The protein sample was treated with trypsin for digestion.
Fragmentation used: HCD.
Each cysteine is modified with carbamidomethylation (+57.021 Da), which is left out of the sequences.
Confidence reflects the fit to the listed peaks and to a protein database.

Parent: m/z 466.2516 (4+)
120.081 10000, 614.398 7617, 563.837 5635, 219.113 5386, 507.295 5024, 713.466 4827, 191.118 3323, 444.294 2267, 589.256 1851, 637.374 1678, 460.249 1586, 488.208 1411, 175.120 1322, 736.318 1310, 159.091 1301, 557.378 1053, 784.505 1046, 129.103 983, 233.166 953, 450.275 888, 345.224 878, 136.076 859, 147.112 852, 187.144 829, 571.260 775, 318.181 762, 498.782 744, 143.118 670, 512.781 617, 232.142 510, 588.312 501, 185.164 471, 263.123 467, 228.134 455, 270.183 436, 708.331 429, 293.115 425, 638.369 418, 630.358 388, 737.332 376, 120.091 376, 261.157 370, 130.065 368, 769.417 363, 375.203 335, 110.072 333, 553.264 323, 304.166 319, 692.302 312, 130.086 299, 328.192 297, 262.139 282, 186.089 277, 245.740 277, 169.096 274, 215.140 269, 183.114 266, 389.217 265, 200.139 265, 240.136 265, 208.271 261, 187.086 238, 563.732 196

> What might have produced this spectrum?
  ERSDTFINLREVLNR | 0.99

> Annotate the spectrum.
  175.120 y1
  630.358 y5
  450.275 y7(2+)
  507.295 y8(2+)
  563.837 y9(2+)
  637.374 y10(2+)
  488.208 b4
  589.256 b5
  736.318 b6
  769.417 y6-NH3
  498.782 y8-NH3(2+)
  708.331 a6
  375.203 internal FIN
  120.081 Imm-F

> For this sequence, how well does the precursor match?
Calc. m/z 466.2524, error -1.8 ppm.

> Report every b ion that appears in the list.
b4, b5 and b6.